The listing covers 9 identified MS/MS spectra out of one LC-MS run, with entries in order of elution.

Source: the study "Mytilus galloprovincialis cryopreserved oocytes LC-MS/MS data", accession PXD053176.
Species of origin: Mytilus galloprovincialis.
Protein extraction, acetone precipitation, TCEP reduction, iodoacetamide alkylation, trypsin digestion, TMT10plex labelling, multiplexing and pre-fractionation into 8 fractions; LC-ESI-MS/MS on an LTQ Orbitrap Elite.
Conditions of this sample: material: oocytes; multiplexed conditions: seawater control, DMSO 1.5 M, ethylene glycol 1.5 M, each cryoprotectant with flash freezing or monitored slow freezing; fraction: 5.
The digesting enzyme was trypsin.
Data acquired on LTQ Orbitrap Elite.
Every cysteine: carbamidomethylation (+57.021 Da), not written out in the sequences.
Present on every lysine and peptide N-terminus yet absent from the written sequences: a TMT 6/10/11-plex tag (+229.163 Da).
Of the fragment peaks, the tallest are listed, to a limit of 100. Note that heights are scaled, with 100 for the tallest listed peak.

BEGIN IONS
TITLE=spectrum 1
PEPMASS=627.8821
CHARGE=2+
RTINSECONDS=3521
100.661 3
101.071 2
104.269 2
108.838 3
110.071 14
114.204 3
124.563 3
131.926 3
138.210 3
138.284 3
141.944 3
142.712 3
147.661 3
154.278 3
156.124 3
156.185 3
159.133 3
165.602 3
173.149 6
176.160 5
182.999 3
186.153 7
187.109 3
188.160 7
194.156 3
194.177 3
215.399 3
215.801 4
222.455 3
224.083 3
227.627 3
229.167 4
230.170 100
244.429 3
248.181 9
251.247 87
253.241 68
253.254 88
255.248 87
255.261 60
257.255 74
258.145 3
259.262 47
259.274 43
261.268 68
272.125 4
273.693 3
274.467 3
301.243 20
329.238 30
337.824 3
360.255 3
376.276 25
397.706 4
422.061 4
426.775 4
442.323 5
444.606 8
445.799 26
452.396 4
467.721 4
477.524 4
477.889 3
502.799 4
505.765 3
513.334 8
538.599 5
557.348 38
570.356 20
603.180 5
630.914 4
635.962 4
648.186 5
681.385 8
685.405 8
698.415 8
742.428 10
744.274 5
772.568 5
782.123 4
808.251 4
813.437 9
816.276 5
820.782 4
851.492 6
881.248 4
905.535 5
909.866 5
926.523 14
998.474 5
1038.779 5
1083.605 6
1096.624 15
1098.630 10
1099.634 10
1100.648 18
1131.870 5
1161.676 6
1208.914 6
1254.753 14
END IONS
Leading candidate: VIDQGHK
Match probability: 99%
Molecular formula: C50[13C]8H97N13[15N]2O15; Calculated monoisotopic mass: 1253.7498 Da
Ions assigned: [(101.071, "imm Q"), (110.071, "imm H"), (230.170, "whole tag"), (301.243, "a1"), (329.238, "b1"), (376.276, "y1"), (442.323, "b2"), (513.334, "y2"), (557.348, "b3"), (570.356, "y3"), (681.385, "y4-NH3"), (685.405, "b4"), (698.415, "y4"), (742.428, "b5"), (813.437, "y5"), (926.523, "y6"), (1254.753, "p")]

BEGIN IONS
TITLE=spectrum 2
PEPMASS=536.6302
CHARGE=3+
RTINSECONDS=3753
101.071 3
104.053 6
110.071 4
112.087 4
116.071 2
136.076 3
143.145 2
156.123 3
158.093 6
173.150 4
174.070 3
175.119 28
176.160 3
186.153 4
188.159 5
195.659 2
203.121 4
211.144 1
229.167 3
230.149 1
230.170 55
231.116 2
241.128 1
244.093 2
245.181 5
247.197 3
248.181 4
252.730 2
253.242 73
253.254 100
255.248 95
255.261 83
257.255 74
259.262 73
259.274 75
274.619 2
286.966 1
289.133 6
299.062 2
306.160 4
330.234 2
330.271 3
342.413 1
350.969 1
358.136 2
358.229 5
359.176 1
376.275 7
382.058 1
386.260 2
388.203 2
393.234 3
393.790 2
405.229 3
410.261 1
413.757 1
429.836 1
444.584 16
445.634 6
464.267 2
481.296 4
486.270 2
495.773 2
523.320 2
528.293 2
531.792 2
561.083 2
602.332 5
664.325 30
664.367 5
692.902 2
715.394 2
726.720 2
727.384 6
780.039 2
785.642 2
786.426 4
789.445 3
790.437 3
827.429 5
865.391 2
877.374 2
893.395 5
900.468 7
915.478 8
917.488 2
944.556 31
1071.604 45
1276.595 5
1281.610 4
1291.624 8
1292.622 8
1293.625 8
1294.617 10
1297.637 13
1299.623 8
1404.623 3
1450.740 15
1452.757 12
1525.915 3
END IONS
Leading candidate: QKNDQMVMR
Match probability: 90%
Molecular formula: C61[13C]8H120N18[15N]2O19S2; Calculated monoisotopic mass: 1606.8689 Da
Ions assigned: [(101.071, "imm Q"), (104.053, "imm M"), (112.087, "imm R-NH3"), (158.093, "y1-NH3"), (175.119, "y1"), (230.170, "whole tag"), (289.133, "y2-NH3"), (306.160, "y2"), (330.234, "a1"), (358.229, "b1"), (388.203, "y3-NH3"), (405.229, "y3"), (464.267, "b4-NH3++"), (602.332, "b6++"), (664.325, "y5"), (893.395, "y7"), (944.556, "b4")]

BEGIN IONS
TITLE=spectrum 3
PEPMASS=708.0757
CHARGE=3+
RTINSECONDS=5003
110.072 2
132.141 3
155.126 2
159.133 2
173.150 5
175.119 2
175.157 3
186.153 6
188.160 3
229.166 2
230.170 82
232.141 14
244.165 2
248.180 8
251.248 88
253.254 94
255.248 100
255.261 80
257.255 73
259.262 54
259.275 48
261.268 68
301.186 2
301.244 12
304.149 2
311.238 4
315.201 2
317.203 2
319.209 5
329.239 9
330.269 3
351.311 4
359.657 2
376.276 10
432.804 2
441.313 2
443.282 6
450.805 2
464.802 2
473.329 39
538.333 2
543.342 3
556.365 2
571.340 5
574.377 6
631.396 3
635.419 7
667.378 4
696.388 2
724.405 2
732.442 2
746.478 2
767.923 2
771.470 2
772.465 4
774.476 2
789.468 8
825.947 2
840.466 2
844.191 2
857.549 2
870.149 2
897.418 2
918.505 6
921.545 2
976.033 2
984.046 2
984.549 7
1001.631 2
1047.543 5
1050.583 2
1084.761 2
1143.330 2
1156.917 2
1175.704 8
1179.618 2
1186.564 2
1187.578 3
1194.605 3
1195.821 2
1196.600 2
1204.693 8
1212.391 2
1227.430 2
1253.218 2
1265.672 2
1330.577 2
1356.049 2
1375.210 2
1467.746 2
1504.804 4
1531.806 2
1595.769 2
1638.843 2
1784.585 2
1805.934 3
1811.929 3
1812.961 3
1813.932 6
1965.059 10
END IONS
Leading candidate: VNQKFEEGGTTPK
Match probability: 90%
Molecular formula: C86[13C]12H159N20[15N]3O28; Calculated monoisotopic mass: 2121.2039 Da
Ions assigned: [(230.170, "whole tag"), (301.244, "a1"), (329.239, "b1"), (376.276, "y1"), (443.282, "b2"), (464.802, "b4++"), (473.329, "y2"), (538.333, "b5++"), (543.342, "a3"), (556.365, "y3-H2O"), (571.340, "b3"), (574.377, "y3"), (667.378, "b7++"), (724.405, "b9++"), (732.442, "y5"), (767.923, "y10-NH3++"), (771.470, "y6-H2O"), (789.468, "y6"), (840.466, "y11++"), (918.505, "y7"), (1047.543, "y8"), (1194.605, "y9"), (1204.693, "b6"), (1531.806, "b10-NH3")]

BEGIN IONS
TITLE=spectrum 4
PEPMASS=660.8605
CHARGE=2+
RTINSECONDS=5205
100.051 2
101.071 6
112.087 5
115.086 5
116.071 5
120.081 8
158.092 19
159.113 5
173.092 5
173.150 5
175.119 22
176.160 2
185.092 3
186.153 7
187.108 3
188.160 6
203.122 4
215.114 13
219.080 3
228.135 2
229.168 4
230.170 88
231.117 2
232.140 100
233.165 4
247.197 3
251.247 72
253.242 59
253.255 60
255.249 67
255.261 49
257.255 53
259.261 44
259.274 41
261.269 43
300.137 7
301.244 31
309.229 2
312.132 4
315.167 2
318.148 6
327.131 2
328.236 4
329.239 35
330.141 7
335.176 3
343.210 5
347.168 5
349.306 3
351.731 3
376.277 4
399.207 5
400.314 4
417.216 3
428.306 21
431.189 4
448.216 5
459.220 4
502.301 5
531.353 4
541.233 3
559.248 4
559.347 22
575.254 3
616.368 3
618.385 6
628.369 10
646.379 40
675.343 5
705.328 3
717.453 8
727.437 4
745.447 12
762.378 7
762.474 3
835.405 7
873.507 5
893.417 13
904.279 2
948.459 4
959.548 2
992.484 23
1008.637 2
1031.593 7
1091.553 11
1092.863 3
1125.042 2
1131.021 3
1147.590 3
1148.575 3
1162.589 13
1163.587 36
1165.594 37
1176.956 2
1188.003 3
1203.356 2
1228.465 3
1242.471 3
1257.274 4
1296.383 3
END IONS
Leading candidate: VVMSVQTDGR
Match probability: 99%
Molecular formula: C52[13C]4H98N15[15N]O18S; Calculated monoisotopic mass: 1319.7070 Da
Ions assigned: [(101.071, "imm Q"), (112.087, "imm R-NH3"), (158.092, "y1-NH3"), (175.119, "y1"), (215.114, "y2-NH3"), (230.170, "whole tag"), (232.140, "y2"), (300.137, "int. VMS-H2O"), (301.244, "a1"), (315.167, "int. SVQ"), (318.148, "int. VMS"), (329.239, "b1"), (330.141, "y3-NH3"), (347.168, "y3"), (400.314, "a2"), (417.216, "int. VMSV"), (428.306, "b2"), (431.189, "y4-NH3"), (448.216, "y4"), (531.353, "a3"), (559.248, "y5-NH3"), (559.347, "b3"), (618.385, "a4"), (628.369, "b4-H2O"), (646.379, "b4"), (675.343, "y6"), (717.453, "a5"), (727.437, "b5-H2O"), (745.447, "b5"), (762.378, "y7"), (873.507, "b6"), (893.417, "y8"), (992.484, "y9")]

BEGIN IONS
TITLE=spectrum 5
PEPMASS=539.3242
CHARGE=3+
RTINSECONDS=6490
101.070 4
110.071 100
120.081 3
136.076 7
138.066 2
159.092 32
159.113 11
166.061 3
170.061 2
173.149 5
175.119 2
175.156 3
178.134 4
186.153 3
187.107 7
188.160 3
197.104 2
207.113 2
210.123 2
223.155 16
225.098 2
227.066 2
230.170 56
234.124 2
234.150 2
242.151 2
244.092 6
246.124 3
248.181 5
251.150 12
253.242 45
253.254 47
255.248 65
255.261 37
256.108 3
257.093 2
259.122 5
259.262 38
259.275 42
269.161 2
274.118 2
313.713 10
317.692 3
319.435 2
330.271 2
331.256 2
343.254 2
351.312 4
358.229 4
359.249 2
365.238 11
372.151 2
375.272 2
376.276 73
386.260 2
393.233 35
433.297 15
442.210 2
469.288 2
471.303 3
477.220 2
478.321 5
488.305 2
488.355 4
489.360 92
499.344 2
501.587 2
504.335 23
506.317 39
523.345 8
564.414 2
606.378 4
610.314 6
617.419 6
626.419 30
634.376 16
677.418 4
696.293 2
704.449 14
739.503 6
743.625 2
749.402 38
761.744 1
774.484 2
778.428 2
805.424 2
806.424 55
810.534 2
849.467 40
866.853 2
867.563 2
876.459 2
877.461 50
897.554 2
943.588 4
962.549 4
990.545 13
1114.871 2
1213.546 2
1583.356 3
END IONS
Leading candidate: YLQDGALHLK
Match probability: 99%
Molecular formula: C69[13C]8H124N16[15N]2O19; Calculated monoisotopic mass: 1614.9499 Da
Ions assigned: [(101.070, "imm Q"), (110.071, "imm H"), (136.076, "imm Y"), (223.155, "int. LH-CO"), (230.170, "whole tag"), (242.151, "int. LQ"), (244.092, "int. QD"), (251.150, "int. LH"), (313.713, "y3++"), (359.249, "y1-NH3"), (365.238, "a1"), (372.151, "int. QDGA"), (376.276, "y1"), (393.233, "b1"), (478.321, "a2"), (488.305, "b2-H2O"), (489.360, "y2"), (506.317, "b2"), (606.378, "a3"), (626.419, "y3"), (634.376, "b3"), (739.503, "y4"), (749.402, "b4"), (778.428, "a5"), (806.424, "b5"), (810.534, "y5"), (849.467, "a6"), (867.563, "y6"), (877.461, "b6"), (962.549, "a7"), (990.545, "b7")]

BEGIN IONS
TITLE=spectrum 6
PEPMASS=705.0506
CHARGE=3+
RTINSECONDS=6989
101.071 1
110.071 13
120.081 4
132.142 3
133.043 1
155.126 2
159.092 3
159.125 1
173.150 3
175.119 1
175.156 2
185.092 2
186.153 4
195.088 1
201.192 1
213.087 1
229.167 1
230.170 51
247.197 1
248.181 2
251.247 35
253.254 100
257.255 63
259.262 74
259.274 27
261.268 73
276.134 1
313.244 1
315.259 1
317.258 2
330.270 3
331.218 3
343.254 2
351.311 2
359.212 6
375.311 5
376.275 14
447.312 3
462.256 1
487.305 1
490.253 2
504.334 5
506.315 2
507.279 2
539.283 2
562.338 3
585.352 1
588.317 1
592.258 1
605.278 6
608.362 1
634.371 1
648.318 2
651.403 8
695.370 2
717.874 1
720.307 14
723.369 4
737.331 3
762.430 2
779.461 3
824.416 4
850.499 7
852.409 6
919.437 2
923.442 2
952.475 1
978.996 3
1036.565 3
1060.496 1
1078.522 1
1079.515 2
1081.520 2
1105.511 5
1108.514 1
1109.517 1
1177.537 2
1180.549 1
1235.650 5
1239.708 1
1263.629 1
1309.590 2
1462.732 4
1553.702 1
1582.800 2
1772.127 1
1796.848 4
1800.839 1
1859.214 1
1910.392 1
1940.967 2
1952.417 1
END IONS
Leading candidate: EMDDKWAQFQK
Match probability: 90%
Molecular formula: C87[13C]12H152N19[15N]3O26S; Calculated monoisotopic mass: 2112.1282 Da
Ions assigned: [(101.071, "imm Q"), (120.081, "imm F"), (159.092, "imm W"), (230.170, "whole tag"), (331.218, "a1"), (359.212, "b1"), (376.275, "y1"), (462.256, "a2"), (487.305, "y2-NH3"), (490.253, "b2"), (504.334, "y2"), (539.283, "b5++"), (605.278, "b3"), (634.371, "y3-NH3"), (651.403, "y3"), (720.307, "b4"), (762.430, "y4-NH3"), (779.461, "y4"), (850.499, "y5"), (1462.732, "b8")]

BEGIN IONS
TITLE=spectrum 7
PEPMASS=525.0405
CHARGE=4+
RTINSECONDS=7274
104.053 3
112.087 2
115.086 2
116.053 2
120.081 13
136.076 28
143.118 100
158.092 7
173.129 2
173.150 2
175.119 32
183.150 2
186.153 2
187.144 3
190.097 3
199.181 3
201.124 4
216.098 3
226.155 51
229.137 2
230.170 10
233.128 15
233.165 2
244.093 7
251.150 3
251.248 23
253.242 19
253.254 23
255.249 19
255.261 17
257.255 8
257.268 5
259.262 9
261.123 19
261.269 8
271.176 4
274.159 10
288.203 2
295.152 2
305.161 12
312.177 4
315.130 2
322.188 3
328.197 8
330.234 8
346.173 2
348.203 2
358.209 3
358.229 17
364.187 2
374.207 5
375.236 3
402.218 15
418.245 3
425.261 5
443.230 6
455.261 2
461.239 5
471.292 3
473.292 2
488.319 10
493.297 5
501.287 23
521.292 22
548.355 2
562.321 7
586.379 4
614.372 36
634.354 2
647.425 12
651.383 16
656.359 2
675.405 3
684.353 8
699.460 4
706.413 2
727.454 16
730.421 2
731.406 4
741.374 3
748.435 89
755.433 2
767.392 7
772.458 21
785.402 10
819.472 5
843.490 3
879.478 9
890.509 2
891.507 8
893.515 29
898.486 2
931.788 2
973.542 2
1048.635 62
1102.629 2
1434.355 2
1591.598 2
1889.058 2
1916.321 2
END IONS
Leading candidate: QYYTLLNEAPLHLHR
Match probability: 99%
Molecular formula: C94[13C]4H150N25[15N]O25; Calculated monoisotopic mass: 2096.1370 Da
Ions assigned: [(112.087, "imm R-NH3"), (136.076, "imm Y"), (158.092, "y1-NH3"), (175.119, "y1"), (230.170, "whole tag"), (295.152, "y2-NH3"), (312.177, "y2"), (330.234, "a1"), (358.229, "b1"), (425.261, "y3"), (493.297, "a2"), (521.292, "b2"), (562.321, "y4"), (656.359, "a3"), (675.405, "y5"), (684.353, "b3"), (755.433, "y6-NH3"), (767.392, "b4-H2O"), (772.458, "y6"), (785.402, "b4"), (843.490, "y7"), (898.486, "b5")]

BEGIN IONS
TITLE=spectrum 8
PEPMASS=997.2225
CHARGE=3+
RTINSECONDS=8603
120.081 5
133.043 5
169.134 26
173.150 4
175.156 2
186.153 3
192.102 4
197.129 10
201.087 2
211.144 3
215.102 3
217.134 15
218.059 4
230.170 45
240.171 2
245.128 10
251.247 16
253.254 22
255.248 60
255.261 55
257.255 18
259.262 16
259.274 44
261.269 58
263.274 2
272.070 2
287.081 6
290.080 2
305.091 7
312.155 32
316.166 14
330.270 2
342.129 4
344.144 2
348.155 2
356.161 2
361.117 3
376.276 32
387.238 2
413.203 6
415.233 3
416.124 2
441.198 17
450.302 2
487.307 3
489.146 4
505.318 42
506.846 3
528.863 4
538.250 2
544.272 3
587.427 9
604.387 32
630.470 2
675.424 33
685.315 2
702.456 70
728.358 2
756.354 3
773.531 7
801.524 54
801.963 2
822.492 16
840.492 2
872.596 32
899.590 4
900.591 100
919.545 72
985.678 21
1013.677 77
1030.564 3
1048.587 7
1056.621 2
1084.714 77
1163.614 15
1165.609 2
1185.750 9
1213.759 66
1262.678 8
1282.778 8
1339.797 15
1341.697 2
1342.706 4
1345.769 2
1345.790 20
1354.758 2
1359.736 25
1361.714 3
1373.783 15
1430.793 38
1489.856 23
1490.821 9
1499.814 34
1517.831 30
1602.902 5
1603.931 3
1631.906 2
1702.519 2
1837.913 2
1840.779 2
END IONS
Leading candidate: KDVVIAECGSLPVDEPFAVEK
Match probability: 99%
Molecular formula: C126[13C]12H224N27[15N]3O40S; Calculated monoisotopic mass: 2988.6450 Da
Ions assigned: [(120.081, "imm F"), (133.043, "imm C(cam)"), (169.134, "int. PV-CO"), (197.129, "int. PV"), (201.087, "int. AE"), (211.144, "int. LP"), (215.102, "int. DV"), (217.134, "int. PF-CO"), (218.059, "int. CG"), (230.170, "whole tag"), (245.128, "int. PF"), (272.070, "int. EC-H2O"), (287.081, "int. CGS-H2O"), (290.080, "int. EC"), (305.091, "int. CGS"), (312.155, "int. PVD"), (316.166, "int. PFA"), (342.129, "int. DEP"), (344.144, "int. VDE"), (361.117, "int. AEC"), (376.276, "y1"), (415.233, "int. PFAV"), (441.198, "int. PVDE"), (487.307, "y2-H2O"), (505.318, "y2"), (538.250, "int. PVDEP"), (544.272, "int. PFAVE"), (587.427, "b1"), (604.387, "y3"), (675.424, "y4"), (685.315, "int. PVDEPF"), (702.456, "b2"), (773.531, "a3"), (801.524, "b3"), (822.492, "y5"), (872.596, "a4"), (900.591, "b4"), (919.545, "y6"), (985.678, "a5"), (1013.677, "b5"), (1048.587, "y7"), (1084.714, "b6"), (1163.614, "y8"), (1213.759, "b7"), (1262.678, "y9"), (1342.706, "y10-NH3"), (1345.790, "a8"), (1359.736, "y10"), (1373.783, "b8"), (1517.831, "b10")]

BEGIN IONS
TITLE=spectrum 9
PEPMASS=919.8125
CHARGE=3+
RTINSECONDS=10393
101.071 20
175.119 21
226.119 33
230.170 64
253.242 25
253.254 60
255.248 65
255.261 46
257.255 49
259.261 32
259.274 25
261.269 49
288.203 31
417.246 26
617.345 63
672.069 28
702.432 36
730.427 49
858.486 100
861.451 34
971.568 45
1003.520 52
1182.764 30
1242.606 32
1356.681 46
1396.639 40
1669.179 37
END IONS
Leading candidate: ANTTLQIQMGNPQQAAAMLEELR
Match probability: 90%
Molecular formula: C113[13C]4H198N33[15N]O38S2; Calculated monoisotopic mass: 2756.4152 Da
Ions assigned: [(101.071, "imm Q"), (175.119, "y1"), (226.119, "int. PQ"), (230.170, "whole tag"), (288.203, "y2"), (417.246, "y3"), (617.345, "b4"), (702.432, "a5"), (730.427, "b5"), (858.486, "b6"), (861.451, "y7"), (971.568, "b7"), (1003.520, "y9"), (1242.606, "y11-NH3"), (1356.681, "y12")]